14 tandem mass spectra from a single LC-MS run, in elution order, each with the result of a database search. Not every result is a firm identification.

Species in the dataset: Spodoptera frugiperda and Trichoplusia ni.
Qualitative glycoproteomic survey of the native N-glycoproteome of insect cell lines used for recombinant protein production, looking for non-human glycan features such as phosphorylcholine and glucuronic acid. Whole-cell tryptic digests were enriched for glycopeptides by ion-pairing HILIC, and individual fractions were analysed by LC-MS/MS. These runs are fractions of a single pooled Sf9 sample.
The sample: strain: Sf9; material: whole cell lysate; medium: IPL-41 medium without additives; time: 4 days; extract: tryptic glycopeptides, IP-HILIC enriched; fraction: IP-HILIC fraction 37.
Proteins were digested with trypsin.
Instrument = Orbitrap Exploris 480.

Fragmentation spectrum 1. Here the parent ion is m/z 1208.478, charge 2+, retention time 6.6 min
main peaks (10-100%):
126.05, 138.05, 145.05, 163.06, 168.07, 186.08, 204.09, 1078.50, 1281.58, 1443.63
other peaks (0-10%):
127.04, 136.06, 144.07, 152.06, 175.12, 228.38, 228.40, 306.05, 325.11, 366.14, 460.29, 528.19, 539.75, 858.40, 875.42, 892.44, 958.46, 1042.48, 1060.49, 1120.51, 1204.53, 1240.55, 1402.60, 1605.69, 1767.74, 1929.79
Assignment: ADN(HexNAc2Hex7)DTALR
Match probability: 90%
Theoretical neutral mass: 2414.9430 Da | Backbone bonds with an ion: 2 of 7
Ions assigned:
138.05 → HexNAc fragment oxonium
144.07 → HexNAc fragment oxonium
168.07 → HexNAc-2H2O oxonium
175.12 → y1
186.08 → HexNAc-H2O oxonium
204.09 → HexNAc oxonium
366.14 → HexHexNAc oxonium
460.29 → y4
528.19 → Hex2HexNAc oxonium
539.75 → Y1 2+
875.42 → Y0
1078.50 → Y1
1281.58 → Y2
1443.63 → Y3
1605.69 → Y4
1767.74 → Y5

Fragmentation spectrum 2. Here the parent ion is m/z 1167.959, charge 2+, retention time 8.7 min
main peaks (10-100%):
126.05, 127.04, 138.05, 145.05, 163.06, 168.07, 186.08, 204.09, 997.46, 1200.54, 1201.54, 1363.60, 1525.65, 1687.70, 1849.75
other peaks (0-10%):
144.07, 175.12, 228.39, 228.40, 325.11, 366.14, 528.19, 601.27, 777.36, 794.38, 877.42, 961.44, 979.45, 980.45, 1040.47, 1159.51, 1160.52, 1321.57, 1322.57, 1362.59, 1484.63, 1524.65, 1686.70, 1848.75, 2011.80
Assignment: unidentified

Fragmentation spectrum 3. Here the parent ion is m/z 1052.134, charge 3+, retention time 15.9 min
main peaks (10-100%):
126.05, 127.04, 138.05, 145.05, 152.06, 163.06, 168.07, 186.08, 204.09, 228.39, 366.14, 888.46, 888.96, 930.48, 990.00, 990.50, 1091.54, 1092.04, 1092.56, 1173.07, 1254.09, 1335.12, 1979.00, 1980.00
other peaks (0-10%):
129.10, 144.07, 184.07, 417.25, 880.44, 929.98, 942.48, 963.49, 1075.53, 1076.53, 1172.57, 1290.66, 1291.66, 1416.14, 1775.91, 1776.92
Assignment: no peptide assigned

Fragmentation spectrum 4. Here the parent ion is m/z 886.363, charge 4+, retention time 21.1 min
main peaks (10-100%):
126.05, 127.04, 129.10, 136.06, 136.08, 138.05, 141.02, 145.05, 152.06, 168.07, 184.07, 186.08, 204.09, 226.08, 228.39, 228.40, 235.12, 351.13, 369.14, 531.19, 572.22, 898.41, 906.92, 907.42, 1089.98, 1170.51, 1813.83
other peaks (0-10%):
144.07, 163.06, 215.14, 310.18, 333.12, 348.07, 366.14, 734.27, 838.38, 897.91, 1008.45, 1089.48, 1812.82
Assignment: not identified

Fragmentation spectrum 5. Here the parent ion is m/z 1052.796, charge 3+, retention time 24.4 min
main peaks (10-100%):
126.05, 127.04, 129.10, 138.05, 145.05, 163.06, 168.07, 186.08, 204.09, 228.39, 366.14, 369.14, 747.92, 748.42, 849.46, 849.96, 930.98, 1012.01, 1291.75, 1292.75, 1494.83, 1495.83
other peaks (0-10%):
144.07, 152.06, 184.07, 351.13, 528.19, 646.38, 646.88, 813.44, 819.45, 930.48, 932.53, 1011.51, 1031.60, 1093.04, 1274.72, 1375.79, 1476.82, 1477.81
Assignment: INGQIGVHIVN(HexNAc2Hex9)K
Match probability: 90%
Theoretical neutral mass: 3155.3750 Da | Backbone bonds with an ion: 3 of 11
Ions assigned:
129.10 → y1-H2O
138.05 → HexNAc fragment oxonium
144.07 → HexNAc fragment oxonium
168.07 → HexNAc-2H2O oxonium
186.08 → HexNAc-H2O oxonium
204.09 → HexNAc oxonium
366.14 → HexHexNAc oxonium
528.19 → Hex2HexNAc oxonium
646.38 → Y0 2+
646.88 → Y0 2+ iso1
747.92 → Y1 2+
748.42 → Y1 2+ iso1
819.45 → b8
849.46 → Y2 2+
849.96 → Y2 2+ iso1
930.48 → Y3 2+
930.98 → Y3 2+ iso1
932.53 → b9
1011.51 → Y4 2+
1012.01 → Y4 2+ iso1
1031.60 → b10
1291.75 → Y0
1292.75 → Y0 iso1
1494.83 → Y1
1495.83 → Y1 iso1

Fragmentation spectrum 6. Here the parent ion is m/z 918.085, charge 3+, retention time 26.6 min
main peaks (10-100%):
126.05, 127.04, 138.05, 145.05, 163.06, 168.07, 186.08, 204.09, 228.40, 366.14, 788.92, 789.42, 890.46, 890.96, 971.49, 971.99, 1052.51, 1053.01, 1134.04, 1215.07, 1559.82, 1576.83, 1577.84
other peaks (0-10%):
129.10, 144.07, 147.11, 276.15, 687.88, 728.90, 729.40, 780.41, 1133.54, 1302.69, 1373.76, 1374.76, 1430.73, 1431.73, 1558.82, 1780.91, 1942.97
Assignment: QRIQN(HexNAc2Hex6)LTMIEK
Match probability: 90%
Theoretical neutral mass: 2751.2254 Da | Backbone bonds with an ion: 2 of 10
Ions assigned:
129.10 → y1-H2O
138.05 → HexNAc fragment oxonium
144.07 → HexNAc fragment oxonium
147.11 → y1
168.07 → HexNAc-2H2O oxonium
186.08 → HexNAc-H2O oxonium
204.09 → HexNAc oxonium
276.15 → y2
366.14 → HexHexNAc oxonium
788.92 → Y1 2+
789.42 → Y1 2+ iso1
890.46 → Y2 2+
890.96 → Y2 2+ iso1
971.49 → Y3 2+
971.99 → Y3 2+ iso1
1052.51 → Y4 2+
1133.54 → Y5 2+
1373.76 → Y0
1374.76 → Y0 iso1
1576.83 → Y1
1577.84 → Y1 iso1

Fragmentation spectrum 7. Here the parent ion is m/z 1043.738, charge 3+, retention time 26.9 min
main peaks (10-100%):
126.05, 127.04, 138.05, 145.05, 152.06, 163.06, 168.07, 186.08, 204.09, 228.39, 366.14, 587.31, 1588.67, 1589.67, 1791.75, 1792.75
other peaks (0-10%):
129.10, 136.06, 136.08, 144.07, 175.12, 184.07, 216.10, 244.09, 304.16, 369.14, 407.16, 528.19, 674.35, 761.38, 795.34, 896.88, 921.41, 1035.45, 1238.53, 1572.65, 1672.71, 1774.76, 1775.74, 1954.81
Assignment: NEYFN(HexNAc2Hex7)C(cam)SSPSVER
Match probability: 90%
Theoretical neutral mass: 3128.1909 Da | Backbone bonds with an ion: 9 of 12
Ions assigned:
136.08 → immonium Y
138.05 → HexNAc fragment oxonium
144.07 → HexNAc fragment oxonium
168.07 → HexNAc-2H2O oxonium
175.12 → y1
186.08 → HexNAc-H2O oxonium
204.09 → HexNAc oxonium
216.10 → a2
244.09 → b2
304.16 → y2
366.14 → HexHexNAc oxonium
407.16 → b3
528.19 → Hex2HexNAc oxonium
587.31 → y5
674.35 → y6
761.38 → y7
921.41 → y8
1035.45 → y9
1588.67 → Y0
1589.67 → Y0 iso1
1791.75 → Y1
1792.75 → Y1 iso1

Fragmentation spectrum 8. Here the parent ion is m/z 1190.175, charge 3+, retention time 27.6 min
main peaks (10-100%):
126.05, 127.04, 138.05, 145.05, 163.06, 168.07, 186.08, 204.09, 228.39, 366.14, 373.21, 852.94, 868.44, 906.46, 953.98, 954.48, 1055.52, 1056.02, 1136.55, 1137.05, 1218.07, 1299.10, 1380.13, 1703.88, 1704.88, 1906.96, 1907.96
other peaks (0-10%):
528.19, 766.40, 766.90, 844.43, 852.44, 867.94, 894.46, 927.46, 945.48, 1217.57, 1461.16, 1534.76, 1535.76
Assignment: no confident match

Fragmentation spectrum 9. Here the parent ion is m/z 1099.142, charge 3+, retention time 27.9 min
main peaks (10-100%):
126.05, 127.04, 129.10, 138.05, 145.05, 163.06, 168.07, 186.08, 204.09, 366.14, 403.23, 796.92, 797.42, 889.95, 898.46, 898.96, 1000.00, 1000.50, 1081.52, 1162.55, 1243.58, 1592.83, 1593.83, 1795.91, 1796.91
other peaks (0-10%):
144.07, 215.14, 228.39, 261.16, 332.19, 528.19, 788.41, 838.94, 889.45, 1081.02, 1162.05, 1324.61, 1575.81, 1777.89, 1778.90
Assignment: EIADKAFN(HexNAc2Hex8)TSIAANK
Match probability: 90%
Theoretical neutral mass: 3294.4019 Da | Backbone bonds with an ion: 4 of 14
Ions assigned:
129.10 → y1-H2O
138.05 → HexNAc fragment oxonium
144.07 → HexNAc fragment oxonium
168.07 → HexNAc-2H2O oxonium
186.08 → HexNAc-H2O oxonium
204.09 → HexNAc oxonium
215.14 → a2
261.16 → y2
332.19 → y3
366.14 → HexHexNAc oxonium
403.23 → y4
528.19 → Hex2HexNAc oxonium
796.92 → Y0 2+
797.42 → Y0 2+ iso1
889.45 → b8
898.46 → Y1 2+
898.96 → Y1 2+ iso1
1000.00 → Y2 2+
1000.50 → Y2 2+ iso1
1081.02 → Y3 2+
1081.52 → Y3 2+ iso1
1162.05 → Y4 2+
1592.83 → Y0
1593.83 → Y0 iso1
1795.91 → Y1
1796.91 → Y1 iso1

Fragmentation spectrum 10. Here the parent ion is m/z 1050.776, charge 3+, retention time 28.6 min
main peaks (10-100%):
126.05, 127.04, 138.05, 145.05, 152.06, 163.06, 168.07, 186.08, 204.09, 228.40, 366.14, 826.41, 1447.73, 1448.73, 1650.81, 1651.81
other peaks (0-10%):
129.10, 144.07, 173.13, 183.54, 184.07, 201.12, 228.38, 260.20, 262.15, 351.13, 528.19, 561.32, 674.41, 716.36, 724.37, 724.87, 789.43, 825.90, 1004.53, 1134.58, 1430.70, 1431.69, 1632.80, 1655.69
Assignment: VTN(HexNAc2Hex8)ESQDLTAELK
Match probability: 90%
Theoretical neutral mass: 3149.3015 Da | Backbone bonds with an ion: 6 of 12
Ions assigned:
129.10 → y1-H2O
138.05 → HexNAc fragment oxonium
144.07 → HexNAc fragment oxonium
168.07 → HexNAc-2H2O oxonium
173.13 → a2
186.08 → HexNAc-H2O oxonium
201.12 → b2
204.09 → HexNAc oxonium
260.20 → y2
366.14 → HexHexNAc oxonium
528.19 → Hex2HexNAc oxonium
561.32 → y5
674.41 → y6
724.37 → Y0 2+
724.87 → Y0 2+ iso1
789.43 → y7
825.90 → Y1 2+
826.41 → Y1 2+ iso1
1004.53 → y9
1447.73 → Y0
1448.73 → Y0 iso1
1650.81 → Y1
1651.81 → Y1 iso1

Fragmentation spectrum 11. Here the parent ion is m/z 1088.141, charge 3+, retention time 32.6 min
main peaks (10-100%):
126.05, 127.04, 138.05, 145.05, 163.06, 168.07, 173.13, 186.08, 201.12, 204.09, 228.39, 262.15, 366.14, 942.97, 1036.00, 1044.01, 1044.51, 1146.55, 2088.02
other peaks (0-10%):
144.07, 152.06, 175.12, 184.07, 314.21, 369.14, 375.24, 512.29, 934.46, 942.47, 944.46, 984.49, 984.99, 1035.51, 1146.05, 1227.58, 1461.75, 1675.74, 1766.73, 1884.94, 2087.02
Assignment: TVIVDNNTWNNTHISR with an N-glycan of composition HexNAc2Hex6 (+1378.476 Da) (unlocalised)
Match probability: 90%
Ions assigned:
138.05 → HexNAc fragment oxonium
144.07 → HexNAc fragment oxonium
168.07 → HexNAc-2H2O oxonium
173.13 → a2
175.12 → y1
186.08 → HexNAc-H2O oxonium
201.12 → b2
204.09 → HexNAc oxonium
262.15 → y2
314.21 → b3
366.14 → HexHexNAc oxonium
375.24 → y3
512.29 → y4
942.47 → Y0 2+
1044.01 → Y1 2+
2087.02 → Y1

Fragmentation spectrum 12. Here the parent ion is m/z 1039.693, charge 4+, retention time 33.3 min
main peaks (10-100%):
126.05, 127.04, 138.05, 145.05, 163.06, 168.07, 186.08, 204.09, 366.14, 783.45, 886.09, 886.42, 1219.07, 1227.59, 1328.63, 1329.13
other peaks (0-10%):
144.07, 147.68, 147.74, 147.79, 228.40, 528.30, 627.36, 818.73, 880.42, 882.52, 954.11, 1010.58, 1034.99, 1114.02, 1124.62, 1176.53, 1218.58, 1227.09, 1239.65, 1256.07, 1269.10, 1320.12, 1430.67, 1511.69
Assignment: LN(HexNAc2Hex8)GTHQTGC(cam)SSADNGAVGVVHMIK
Match probability: 90%
Theoretical neutral mass: 4154.7401 Da | Backbone bonds with an ion: 7 of 23
Ions assigned:
138.05 → HexNAc fragment oxonium
144.07 → HexNAc fragment oxonium
168.07 → HexNAc-2H2O oxonium
186.08 → HexNAc-H2O oxonium
204.09 → HexNAc oxonium
366.14 → HexHexNAc oxonium
528.30 → y4
627.36 → y5
783.45 → y7
882.52 → y8
886.09 → Y1 3+
1010.58 → y10
1124.62 → y11
1227.09 → Y0 2+
1227.59 → Y0 2+ iso1
1239.65 → y12
1328.63 → Y1 2+
1329.13 → Y1 2+ iso1

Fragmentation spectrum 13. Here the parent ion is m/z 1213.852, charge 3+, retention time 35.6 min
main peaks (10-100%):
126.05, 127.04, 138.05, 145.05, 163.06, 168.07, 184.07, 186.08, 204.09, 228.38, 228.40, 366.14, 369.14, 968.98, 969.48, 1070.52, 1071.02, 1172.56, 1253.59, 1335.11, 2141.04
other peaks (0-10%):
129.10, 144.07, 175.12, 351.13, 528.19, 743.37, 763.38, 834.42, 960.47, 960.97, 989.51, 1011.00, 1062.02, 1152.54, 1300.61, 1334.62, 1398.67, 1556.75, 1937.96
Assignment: KQQAESAFVN(HexNAc2Hex8)ATMQVER
Match probability: 90%
Theoretical neutral mass: 3638.5286 Da | Backbone bonds with an ion: 5 of 16 | Protein: Laminin subunit alpha isoform X1 (LOC118263853, A0A9R0F4E5) | Taxon: Spodoptera frugiperda
Ions assigned:
138.05 → HexNAc fragment oxonium
144.07 → HexNAc fragment oxonium
168.07 → HexNAc-2H2O oxonium
175.12 → y1
186.08 → HexNAc-H2O oxonium
204.09 → HexNAc oxonium
366.14 → HexHexNAc oxonium
528.19 → Hex2HexNAc oxonium
743.37 → b7
763.38 → y6
834.42 → y7
968.98 → Y0 2+
969.48 → Y0 2+ iso1
989.51 → b9
1070.52 → Y1 2+

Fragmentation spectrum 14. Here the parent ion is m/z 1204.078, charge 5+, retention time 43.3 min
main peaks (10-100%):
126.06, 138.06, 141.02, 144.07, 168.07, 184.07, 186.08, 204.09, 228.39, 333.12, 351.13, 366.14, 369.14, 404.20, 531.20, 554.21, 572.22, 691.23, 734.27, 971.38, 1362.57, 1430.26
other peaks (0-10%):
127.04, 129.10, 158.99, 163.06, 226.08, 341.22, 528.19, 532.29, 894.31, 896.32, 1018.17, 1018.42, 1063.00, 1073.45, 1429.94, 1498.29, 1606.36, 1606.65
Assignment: no peptide assigned